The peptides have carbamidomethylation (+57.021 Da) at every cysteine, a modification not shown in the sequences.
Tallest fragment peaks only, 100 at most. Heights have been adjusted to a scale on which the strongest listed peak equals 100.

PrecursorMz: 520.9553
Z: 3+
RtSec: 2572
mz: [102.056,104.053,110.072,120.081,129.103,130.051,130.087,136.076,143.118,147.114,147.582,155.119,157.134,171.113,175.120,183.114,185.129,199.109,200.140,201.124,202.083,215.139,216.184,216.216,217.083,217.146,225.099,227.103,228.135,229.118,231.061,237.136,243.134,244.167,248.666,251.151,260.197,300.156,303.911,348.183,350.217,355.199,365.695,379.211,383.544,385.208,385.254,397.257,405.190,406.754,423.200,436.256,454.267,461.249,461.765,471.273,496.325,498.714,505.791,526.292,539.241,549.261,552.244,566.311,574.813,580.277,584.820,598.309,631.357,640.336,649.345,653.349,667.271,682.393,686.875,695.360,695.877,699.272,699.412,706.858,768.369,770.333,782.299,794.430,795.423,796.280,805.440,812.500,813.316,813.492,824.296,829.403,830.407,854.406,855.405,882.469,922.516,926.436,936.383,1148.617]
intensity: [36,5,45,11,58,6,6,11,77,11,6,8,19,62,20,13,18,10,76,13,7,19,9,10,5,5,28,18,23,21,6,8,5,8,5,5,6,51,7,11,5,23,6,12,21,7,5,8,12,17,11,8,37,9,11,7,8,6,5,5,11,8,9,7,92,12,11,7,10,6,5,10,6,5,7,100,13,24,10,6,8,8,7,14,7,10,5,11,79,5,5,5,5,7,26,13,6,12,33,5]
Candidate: AVEIPEKVPHSQAR (confidence 0.99)
Molecular formula: C68H113N21O21
Calculated mass: 1559.8420 Da
Backbone bonds with an ion: 10 of 13
Protein: sn-1-specific diacylglycerol lipase ABHD11 (Abhd11, Q8K4F5)
Taxon: Mus musculus
Assigned peaks:
  695.360 y_6
  574.813 y_10++
  143.118 a_2
  171.113 b_2
  300.156 b_3
  110.072 imm(H)
  454.267 int. PEKV
  102.056 imm(E)
  355.199 int. PEK
  175.120 y_1
  794.430 y_7
  695.877 y_12++
  461.765 y_8++
  348.183 y_6++
  631.357 y_11++
  461.249 y_4
  598.309 y_5
  686.875 y_12-H2O++
  922.516 y_8
  1148.617 y_10
  526.292 y_9++
  649.345 b_12-H2O++
Further peaks fit a co-eluting peptide: NLNCCGFR/2 at m/z 520.73, with b_2 228.135, y_3 379.211, y_4 539.241, y_5 699.272, y_6 813.316

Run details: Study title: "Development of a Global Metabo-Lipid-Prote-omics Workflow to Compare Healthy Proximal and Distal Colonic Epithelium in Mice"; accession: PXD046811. Source organism: Mus musculus. MTBE/MeOH/NH4Cl extraction; protein pellet lysed in urea, reduced, alkylated, trypsin digested, C18 desalted; nanoLC Q Exactive HF-X, DDA, positive mode. The sample: genotype: wild type; health: healthy. The digest was prepared with trypsin. Tandem mass spectra were obtained on Q Exactive HF-X by means of HCD fragmentation.